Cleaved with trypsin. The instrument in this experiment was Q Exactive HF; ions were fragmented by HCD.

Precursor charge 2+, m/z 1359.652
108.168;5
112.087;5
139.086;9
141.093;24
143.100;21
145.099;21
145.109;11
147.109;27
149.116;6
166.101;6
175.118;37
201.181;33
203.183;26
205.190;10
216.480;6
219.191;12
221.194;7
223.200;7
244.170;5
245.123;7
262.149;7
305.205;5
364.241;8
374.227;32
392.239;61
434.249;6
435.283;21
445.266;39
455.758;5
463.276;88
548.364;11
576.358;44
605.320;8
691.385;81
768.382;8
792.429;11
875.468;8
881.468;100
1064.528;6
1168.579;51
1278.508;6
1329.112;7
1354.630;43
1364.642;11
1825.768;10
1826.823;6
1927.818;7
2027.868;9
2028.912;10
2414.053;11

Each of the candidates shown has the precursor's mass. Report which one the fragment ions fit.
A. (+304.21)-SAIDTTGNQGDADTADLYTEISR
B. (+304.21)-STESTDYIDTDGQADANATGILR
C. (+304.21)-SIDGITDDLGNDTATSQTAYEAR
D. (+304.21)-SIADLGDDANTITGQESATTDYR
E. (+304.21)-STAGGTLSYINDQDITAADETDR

(+304.21)-SAIDTTGNQGDADTADLYTEISR (A).

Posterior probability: 99%
Assigned peaks: 175.118 y1, 262.149 y2, 605.320 y5, 768.382 y6, 881.468 y7, 1168.579 y10, 1354.630 y12, 2027.868 y19, 392.239 b1, 463.276 b2, 576.358 b3, 691.385 b4, 792.429 b5, 1064.528 b8, 1364.642 b11, 245.123 y2-NH3, 445.266 b2-H2O, 875.468 b6-H2O, 364.241 a1, 435.283 a2, 548.364 a3, 112.087 R-NH3 immonium